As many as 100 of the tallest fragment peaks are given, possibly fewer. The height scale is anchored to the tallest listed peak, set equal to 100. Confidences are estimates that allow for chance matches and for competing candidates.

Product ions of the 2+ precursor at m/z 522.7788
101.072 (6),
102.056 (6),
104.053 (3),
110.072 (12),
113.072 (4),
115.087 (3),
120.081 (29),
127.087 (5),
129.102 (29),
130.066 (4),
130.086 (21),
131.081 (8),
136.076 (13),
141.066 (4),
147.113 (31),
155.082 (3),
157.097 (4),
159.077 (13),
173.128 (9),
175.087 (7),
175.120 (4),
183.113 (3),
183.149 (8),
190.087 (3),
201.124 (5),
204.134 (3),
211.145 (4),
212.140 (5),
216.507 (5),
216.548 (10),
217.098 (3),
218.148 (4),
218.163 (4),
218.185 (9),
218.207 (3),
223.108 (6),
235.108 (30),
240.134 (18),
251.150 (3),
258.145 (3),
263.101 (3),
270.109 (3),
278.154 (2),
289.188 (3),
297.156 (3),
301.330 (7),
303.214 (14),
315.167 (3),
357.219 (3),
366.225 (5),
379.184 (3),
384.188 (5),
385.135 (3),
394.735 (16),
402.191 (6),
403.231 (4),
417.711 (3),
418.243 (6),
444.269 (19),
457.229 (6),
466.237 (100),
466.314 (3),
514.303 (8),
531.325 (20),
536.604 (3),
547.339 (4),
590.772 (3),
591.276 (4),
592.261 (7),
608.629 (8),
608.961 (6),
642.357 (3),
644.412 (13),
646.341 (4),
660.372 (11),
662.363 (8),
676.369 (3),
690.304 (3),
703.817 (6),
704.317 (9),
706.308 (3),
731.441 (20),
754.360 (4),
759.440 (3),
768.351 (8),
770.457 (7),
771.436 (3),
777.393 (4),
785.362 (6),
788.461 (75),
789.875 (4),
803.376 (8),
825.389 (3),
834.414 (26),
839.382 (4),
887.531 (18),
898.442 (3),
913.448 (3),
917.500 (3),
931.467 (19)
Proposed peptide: LPGDDRLMK
Probability correct: 0.99
Modifications: none
Mass error: -0.3 ppm
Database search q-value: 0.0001
From protein: Afadin (Afdn, Q9QZQ1)
Observed mass: 1043.543 Da
Peak assignments:
147.11 y1 +K
278.15 y2 +M
547.34 y4 +RL
662.36 y5 +D
777.39 y6 +D
834.41 y7 +G
417.71 y7++
931.47 y8 +P
466.24 y8++
211.15 b2 +LP
898.44 b8
129.10 y1-H2O
130.09 y1-NH3
913.45 y8-H2O
457.23 y8-H2O++
183.15 a2
270.11 int. PGD
385.14 int. PGDD
104.05 immonium M
Another precursor seems to contribute: GTVGSILDRK/2 at m/z 523.30, with b2 159.08, b3 258.15, y2 303.21, b4 315.17, y3 418.24, y4 531.33, y5 644.41, y6 731.44, y7 788.46, y8 887.53

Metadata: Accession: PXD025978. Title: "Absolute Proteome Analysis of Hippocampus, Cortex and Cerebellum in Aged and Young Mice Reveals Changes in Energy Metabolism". The sample is from Mus musculus. Recorded for this sample: strain: C57BL/10J; extract: SDS lysate, MED FASP LysC and trypsin digest. Enzymatic digestion was performed using trypsin. Instrument: Q Exactive HF; fragmentation: HCD.